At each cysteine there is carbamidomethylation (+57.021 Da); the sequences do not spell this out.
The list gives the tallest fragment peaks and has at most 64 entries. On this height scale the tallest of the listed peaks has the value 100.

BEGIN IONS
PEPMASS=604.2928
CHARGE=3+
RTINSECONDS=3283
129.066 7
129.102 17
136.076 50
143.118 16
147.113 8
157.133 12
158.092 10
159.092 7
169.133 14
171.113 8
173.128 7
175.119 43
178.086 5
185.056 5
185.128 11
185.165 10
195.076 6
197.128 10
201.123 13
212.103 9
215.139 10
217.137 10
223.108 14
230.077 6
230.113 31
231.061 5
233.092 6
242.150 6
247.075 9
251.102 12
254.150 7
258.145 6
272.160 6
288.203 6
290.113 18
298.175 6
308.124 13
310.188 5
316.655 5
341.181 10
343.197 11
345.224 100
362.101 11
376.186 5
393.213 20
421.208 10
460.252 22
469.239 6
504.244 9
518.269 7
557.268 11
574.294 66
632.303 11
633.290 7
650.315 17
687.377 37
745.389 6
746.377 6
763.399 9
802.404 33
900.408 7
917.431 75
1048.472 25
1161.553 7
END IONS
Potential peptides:
1. YSGITQLMDDLNDGLR	very strong
PTMs: none; Molecular formula: C76H123N21O28S; Share of listed intensity explained: 82%; Source protein: Valine--pyruvate aminotransferase (Alanine--valine transaminase) (avtA, B6EGT1); Protein positions: 13-28; Measured neutral mass: 1809.857 Da
Explained peaks:
345.224,y3
917.431,y8
574.294,y5
136.076,imm(Y)
175.119,y1
687.377,y6
802.404,y7
230.113,internal TQ
1048.472,y9
460.252,y4
393.213,a4
290.113,b3-H2O
650.315,b6
143.118,internal GI-CO
223.108,a2
308.124,b3
251.102,b2
362.101,internal MDD
557.268,y5-NH3
632.303,b6-H2O
343.197,internal ITQ
158.092,y1-NH3
215.139,internal IT
421.208,b4
197.128,internal IT-H2O
247.075,internal MD
763.399,b7
504.244,b5-H2O
212.103,internal TQ-H2O
171.113,internal GI
900.408,y8-NH3
633.290,b6-NH3
254.150,internal GIT-H2O
1161.553,y10
233.092,b2-H2O
258.145,internal SGI
288.203,y2
745.389,b7-H2O
746.377,b7-NH3
242.150,internal QL
230.077,internal ND
272.160,internal GIT
231.061,internal DD

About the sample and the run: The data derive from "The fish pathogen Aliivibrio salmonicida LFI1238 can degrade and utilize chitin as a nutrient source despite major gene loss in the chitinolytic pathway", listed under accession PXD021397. The sample comes from Aliivibrio salmonicida LFI1238. Protease for the digest: trypsin. Data were collected with HCD fragmentation on Q Exactive.